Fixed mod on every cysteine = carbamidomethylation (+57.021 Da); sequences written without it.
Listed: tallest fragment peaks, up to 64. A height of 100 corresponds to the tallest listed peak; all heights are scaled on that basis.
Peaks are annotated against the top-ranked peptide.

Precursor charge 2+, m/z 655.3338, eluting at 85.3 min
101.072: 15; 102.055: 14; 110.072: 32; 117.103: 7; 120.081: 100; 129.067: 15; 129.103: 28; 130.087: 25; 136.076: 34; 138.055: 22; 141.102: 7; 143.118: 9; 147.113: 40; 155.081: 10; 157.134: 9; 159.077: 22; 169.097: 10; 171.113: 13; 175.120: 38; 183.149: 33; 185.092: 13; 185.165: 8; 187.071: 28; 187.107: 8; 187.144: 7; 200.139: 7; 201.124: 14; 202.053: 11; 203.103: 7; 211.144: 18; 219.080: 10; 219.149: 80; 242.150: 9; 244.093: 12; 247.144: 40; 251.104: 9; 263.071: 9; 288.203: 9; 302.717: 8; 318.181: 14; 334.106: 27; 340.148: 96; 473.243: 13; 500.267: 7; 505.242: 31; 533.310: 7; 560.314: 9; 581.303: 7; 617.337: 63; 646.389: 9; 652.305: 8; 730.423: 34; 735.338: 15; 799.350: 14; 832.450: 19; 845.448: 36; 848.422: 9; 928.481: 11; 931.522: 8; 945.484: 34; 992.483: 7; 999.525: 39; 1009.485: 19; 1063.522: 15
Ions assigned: 175.120: y1 +R | 288.203: y2 +L | 560.314: y5 +GTN | 617.337: y6 +G | 730.423: y7 +L | 845.448: y8 +D | 992.483: y9 +M(ox) | 1063.522: y10 +A | 247.144: b2 +FV | 318.181: b3 +A | 928.481: y9-CH4SO | 999.525: y10-CH4SO | 219.149: a2 | 334.106: internal AM(ox)D | 120.081: immonium F
Likeliest peptide: FVAM(ox)DLGGTNLR (99%)
Modified residues: oxidation on M4 | Elemental formula: C56H92N16O18S | Calculated monoisotopic mass: 1308.6496 Da | Intensity explained: 39% | Backbone bonds with an ion: 8 of 11 | Protein: Phosphotransferase (hxk-2, Q9XU15) | Residues: 104-115 | Species: Caenorhabditis elegans | Neutral mass: 1308.653 Da | Residues the ladder does not order: F1-V2, G8-N10

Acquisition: The study covers Caenorhabditis elegans and Homo sapiens. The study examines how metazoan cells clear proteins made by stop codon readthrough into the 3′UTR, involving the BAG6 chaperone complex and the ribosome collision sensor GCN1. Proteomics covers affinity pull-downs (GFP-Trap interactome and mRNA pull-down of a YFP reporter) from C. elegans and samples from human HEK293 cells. Cleavage enzyme: trypsin. Instrument: Q Exactive HF; fragmentation: HCD.